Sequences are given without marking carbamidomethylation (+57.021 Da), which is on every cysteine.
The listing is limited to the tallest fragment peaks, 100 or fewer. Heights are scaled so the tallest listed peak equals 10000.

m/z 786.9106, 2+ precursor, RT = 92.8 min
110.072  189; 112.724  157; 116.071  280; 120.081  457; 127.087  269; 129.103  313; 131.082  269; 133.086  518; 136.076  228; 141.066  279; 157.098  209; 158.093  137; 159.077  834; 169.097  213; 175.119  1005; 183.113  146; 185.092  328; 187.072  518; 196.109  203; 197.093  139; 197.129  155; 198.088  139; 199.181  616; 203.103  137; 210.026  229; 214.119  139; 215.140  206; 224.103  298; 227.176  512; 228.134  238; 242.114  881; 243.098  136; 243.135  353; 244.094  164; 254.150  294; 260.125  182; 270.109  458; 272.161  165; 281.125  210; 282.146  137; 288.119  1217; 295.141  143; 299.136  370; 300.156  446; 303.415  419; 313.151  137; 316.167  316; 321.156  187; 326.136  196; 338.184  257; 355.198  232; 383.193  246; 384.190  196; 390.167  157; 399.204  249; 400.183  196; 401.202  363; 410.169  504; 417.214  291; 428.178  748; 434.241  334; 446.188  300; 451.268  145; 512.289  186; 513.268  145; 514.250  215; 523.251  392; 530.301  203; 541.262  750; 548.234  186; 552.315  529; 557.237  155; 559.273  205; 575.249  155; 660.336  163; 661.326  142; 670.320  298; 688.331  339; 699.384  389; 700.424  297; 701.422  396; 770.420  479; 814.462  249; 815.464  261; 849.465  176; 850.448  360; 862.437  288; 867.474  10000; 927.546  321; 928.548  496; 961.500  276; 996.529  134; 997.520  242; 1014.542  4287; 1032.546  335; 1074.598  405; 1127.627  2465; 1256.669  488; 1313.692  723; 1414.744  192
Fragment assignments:
m/z 175.119: y1 +R
m/z 338.184: y2 +Y
m/z 451.268: y3 +L
m/z 552.315: y4 +T
m/z 699.384: y5 +F
m/z 770.420: y6 +A
m/z 867.474: y7 +P
m/z 434.241: y7++
m/z 1014.542: y8 +F
m/z 1127.627: y9 +L
m/z 1256.669: y10 +E
m/z 1313.692: y11 +G
m/z 1414.744: y12 +T
m/z 159.077: b2 +GT
m/z 260.125: b3 +T
m/z 446.188: b5 +GE
m/z 559.273: b6 +L
m/z 158.093: y1-NH3
m/z 321.156: y2-NH3
m/z 849.465: y7-H2O
m/z 850.448: y7-NH3
m/z 996.529: y8-H2O
m/z 997.520: y8-NH3
m/z 141.066: b2-H2O
m/z 242.114: b3-H2O
m/z 299.136: b4-H2O
m/z 428.178: b5-H2O
m/z 541.262: b6-H2O
m/z 688.331: b7-H2O
m/z 131.082: a2
m/z 169.097: int(PA)
m/z 185.092: int(TT-H2O)
m/z 187.072: int(GE)
m/z 197.129: int(TL-H2O)
m/z 203.103: int(TT)
m/z 215.140: int(TL)
m/z 243.135: int(EL)
m/z 270.109: int(TGE-H2O)
m/z 282.146: int(GEL-H2O)
m/z 288.119: int(TGE)
m/z 300.156: int(GEL)
m/z 316.167: int(FPA)
m/z 401.202: int(TGEL)
m/z 417.214: int(PAFT)
m/z 530.301: int(PAFTL)
m/z 120.081: immonium F
m/z 136.076: immonium Y
Sequence: GTTGELFPAFTLYR - almost certain
Precursor mass error: +5.2 ppm
Matched intensity: 71%
Source protein: VPLPA-CTERM sorting domain-containing protein (NITINOP_0444, A0A0S4KLV6)

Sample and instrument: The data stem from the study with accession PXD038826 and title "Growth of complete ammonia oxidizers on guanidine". Source species: Candidatus Nitrospira inopinata. The digestion used trypsin. Data were collected with HCD fragmentation on Q Exactive HF.